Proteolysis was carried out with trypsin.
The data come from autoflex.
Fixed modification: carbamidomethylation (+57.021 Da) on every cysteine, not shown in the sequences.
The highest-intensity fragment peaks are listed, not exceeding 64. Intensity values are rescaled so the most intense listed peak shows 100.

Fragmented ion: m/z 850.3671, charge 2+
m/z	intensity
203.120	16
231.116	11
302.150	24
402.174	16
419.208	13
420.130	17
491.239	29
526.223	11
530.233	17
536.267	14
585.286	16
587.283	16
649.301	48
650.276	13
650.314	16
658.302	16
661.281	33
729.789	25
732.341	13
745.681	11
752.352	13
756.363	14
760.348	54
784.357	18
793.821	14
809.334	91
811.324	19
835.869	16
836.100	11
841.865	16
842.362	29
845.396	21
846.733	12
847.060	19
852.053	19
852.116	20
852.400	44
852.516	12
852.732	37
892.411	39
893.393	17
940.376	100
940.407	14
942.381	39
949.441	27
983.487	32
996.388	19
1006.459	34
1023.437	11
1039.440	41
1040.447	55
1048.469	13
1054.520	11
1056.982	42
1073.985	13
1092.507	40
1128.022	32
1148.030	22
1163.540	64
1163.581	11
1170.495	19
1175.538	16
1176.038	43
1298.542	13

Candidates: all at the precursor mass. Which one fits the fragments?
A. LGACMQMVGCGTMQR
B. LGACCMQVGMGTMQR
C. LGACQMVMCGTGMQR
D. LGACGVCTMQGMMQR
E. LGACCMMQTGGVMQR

Candidate C. Number of matched b and y ions: 7 for A, 4 for B, 13 for C, 4 for D and 4 for E.

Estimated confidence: high
Fragment assignments:
* 491.239 = y4
* 649.301 = y6
* 809.334 = y7
* 940.376 = y8
* 1039.440 = y9
* 1170.495 = y10
* 1298.542 = y11
* 729.789 = y12²⁺
* 793.821 = y14²⁺
* 402.174 = b4
* 530.233 = b5
* 661.281 = b6
* 760.348 = b7
* 841.865 = p-NH3²⁺
* 842.362 = p-NH3²⁺ isotope